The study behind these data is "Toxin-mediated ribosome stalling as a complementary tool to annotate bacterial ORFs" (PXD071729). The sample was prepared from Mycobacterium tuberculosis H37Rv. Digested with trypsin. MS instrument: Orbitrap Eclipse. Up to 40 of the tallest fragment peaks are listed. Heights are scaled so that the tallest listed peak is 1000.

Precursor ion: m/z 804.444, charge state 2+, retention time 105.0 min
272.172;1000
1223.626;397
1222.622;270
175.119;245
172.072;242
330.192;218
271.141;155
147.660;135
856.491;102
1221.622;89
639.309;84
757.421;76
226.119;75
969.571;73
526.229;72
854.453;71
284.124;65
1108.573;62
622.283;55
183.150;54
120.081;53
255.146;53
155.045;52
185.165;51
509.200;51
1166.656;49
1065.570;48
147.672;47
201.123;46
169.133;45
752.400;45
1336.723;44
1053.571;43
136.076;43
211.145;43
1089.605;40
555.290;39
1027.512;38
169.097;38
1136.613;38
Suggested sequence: LPADNQIVSLVADPR 90%
Modifications: none
Theoretical neutral mass: 1606.8679 Da
Matched intensity: 47%
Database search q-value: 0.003
Stretches of unproven order: L1-P2, A3-Q6, S9-D13
Peak assignments: 169.097 PA internal, 175.119 y1, 183.150 a2, 201.123 SL internal, 211.145 b2, 255.146 y2-NH3, 272.172 y2, 284.124 PAD internal, 526.229 PADNQ internal, 622.283 b6-NH3, 639.309 b6, 752.400 b7, 757.421 y7, 856.491 y8, 969.571 y9, 1336.723 b13